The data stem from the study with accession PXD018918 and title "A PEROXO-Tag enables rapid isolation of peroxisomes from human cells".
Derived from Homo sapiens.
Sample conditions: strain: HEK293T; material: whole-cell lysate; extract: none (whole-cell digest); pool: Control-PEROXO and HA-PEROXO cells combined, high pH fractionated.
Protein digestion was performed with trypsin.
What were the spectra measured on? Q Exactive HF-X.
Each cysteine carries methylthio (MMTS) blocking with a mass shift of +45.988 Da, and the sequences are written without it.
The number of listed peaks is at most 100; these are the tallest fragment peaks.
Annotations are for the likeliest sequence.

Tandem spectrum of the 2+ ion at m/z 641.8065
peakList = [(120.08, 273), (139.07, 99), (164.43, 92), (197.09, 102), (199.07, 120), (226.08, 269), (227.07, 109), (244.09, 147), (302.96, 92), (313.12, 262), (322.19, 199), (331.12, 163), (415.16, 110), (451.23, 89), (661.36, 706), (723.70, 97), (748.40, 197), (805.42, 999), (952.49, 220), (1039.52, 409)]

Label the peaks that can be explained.
120.08 (immonium F), 226.08 (b2-H2O), 227.07 (b2-NH3), 244.09 (b2), 313.12 (b3-H2O), 322.19 (y2), 331.12 (b3), 451.23 (y3), 661.36 (y5), 748.40 (y6), 805.42 (y7), 952.49 (y8), 1039.52 (y9)

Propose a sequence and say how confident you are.
* ENSFGSPLEFR [very high, 99%]

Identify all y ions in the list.
y2, y3, y5, y6, y7, y8 and y9.